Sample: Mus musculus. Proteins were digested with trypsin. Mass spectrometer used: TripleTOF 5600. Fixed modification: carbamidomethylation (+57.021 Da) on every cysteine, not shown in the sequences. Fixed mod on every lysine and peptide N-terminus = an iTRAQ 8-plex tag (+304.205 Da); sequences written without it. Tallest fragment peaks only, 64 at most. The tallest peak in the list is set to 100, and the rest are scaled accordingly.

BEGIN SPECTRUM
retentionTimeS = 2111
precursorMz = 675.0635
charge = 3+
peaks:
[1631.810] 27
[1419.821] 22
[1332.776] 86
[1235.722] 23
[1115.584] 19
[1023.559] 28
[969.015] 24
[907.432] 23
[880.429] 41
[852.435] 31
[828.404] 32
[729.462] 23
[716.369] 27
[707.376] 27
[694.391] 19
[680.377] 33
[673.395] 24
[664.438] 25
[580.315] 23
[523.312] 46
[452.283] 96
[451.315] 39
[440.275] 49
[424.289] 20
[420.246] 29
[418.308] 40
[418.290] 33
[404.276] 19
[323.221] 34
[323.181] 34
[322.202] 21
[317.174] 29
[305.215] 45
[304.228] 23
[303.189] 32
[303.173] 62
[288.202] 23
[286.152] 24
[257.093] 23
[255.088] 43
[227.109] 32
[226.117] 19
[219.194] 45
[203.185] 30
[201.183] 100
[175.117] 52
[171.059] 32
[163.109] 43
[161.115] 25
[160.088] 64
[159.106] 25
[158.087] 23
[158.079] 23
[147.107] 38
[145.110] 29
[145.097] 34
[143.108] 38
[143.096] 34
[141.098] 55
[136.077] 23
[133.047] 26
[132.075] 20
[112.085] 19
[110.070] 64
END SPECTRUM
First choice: IWSPLVTEEGKR
Match probability: 90%
Runners-up: none
Modified residues: only the fixed ones
Molecular formula: C78[13C]14H151N23[15N]2O25
Precursor mass error: -1.8 ppm
Explained intensity: 14%
From protein: PDZ and LIM domain protein 1 (Pdlim1, O70400)
Taxon: Mus musculus
Neutral mass: 2022.169 Da
Stretches of unproven order: L5-V6, T7-E9, G10-K11
Fragment assignments: y1 (175.117), y3 (664.438), y6 (1023.559), y8 (1235.722), y9 (1332.776), y10 (1419.821), b1 (418.290), b3-H2O (673.395), R-NH3 immonium (112.085)